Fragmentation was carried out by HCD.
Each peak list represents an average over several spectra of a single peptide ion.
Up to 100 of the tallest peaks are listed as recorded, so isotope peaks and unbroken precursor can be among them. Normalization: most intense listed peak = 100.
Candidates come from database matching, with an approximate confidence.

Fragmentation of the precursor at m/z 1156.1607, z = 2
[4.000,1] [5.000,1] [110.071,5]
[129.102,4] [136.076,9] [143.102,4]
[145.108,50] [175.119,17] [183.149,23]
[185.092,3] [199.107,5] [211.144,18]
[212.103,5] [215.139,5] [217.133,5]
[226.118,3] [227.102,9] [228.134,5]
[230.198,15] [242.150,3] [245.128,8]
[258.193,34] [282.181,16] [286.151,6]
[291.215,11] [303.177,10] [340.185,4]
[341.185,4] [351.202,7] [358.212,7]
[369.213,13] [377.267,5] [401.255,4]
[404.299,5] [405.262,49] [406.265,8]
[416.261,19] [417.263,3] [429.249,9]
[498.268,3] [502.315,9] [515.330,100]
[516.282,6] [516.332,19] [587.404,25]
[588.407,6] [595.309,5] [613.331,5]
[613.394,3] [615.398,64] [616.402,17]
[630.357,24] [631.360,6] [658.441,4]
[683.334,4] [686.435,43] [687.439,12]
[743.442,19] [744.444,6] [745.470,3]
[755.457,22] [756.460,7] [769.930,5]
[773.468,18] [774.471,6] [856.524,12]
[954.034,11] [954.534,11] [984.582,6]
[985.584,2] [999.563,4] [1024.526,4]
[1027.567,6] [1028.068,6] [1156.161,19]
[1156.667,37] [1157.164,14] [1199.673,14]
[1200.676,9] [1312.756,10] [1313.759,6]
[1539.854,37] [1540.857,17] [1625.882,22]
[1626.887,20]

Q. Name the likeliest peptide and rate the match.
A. (+144.10)-IFPLASPELTNQILDVIQR
Probability correct: 99%

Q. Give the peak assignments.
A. tag ion (145.108), y_1 (175.119), internal PL-CO (183.149), internal SP (185.092), internal PE-CO (199.107), internal PL (211.144), internal LT (215.139), internal FP-CO (217.133), internal PE (227.102), a_1 (230.198), internal QI (242.150), internal FP (245.128), b_1 (258.193), internal PLA (282.181), y_2-NH3 (286.151), y_2 (303.177), internal PEL (340.185), internal FPL (358.212), internal PLAS (369.213), a_2 (377.267), b_2 (405.262), b_2 isotope (406.265), y_3 (416.261), y_3 isotope (417.263), internal FPLA (429.249), b_3 (502.315), y_4 (515.330), y_4 isotope (516.332), a_4 (587.404), a_4 isotope (588.407), internal PLASPE (595.309), y_5-NH3 (613.331), b_4 (615.398), b_4 isotope (616.402), y_5 (630.357), y_5 isotope (631.360), a_5 (658.441), internal PELTNQ (683.334), b_5 (686.435), b_5 isotope (687.439), y_6 (743.442), y_6 isotope (744.444), a_6 (745.470), b_6-H2O (755.457), b_6-H2O isotope (756.460), y_13²⁺ (769.930), b_6 (773.468), b_6 isotope (774.471), y_7 (856.524), y_17²⁺ (954.034), y_17²⁺ isotope (954.534), y_8 (984.582), y_8 isotope (985.584), b_8 (999.563), y_18²⁺ (1027.567), y_18²⁺ isotope (1028.068), precursor²⁺ (1156.161), precursor²⁺ isotope (1156.667), precursor²⁺ 2nd isotope (1157.164), y_10 (1199.673), y_10 isotope (1200.676), y_11 (1312.756), y_11 isotope (1313.759), y_14 (1625.882), y_14 isotope (1626.887)

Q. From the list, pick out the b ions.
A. b1, b2, b3, b4, b5, b6 and b8.

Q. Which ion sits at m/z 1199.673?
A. Assignment for m/z 1199.673: y_10, i.e. the last 10 residues (TNQILDVIQR), charge 1+.

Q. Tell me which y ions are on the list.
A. y1, y2, y3, y4, y5, y6, y7, y8, y10, y11, y13, y14, y17 and y18.